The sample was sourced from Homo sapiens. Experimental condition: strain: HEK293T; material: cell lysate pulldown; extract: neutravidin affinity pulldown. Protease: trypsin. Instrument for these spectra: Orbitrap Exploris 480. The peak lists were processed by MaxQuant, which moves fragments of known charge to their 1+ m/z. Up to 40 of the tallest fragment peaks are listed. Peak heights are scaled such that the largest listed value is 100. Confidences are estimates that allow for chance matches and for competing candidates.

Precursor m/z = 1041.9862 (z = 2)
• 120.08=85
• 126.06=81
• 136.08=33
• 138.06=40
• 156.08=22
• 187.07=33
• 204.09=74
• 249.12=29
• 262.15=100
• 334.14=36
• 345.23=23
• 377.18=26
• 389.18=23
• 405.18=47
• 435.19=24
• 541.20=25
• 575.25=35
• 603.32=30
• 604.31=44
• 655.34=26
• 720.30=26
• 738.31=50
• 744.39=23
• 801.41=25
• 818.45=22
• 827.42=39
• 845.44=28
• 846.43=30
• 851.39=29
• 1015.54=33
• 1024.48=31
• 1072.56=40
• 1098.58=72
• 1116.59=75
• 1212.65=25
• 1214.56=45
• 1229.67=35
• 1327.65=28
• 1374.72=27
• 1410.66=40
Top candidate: GEFTGTYITAVTATS[Phospho]NEIK
ID confidence: 65%
Runners-up: GEFTGTYITAVTAT[Phospho]SNEIK 20%; something else 15%
Localization is not certain.
Source protein: Avidin (AVD, P02701)
Residues: 51-69
Annotation under the best match: 120.08 is imm. F, 136.08 is imm. Y, 187.07 is b2, 334.14 is b3, 435.19 is b4, 575.25 is b6-H2O, 738.31 is b7-H2O, 744.39 is y7-H3PO4, 845.44 is y8-H3PO4, 851.39 is b8-H2O, 1015.54 is y10-H3PO4, 1024.48 is y9-H2O, 1116.59 is y11-H3PO4, 1214.56 is y11, 1229.67 is y12-H3PO4, 1327.65 is y12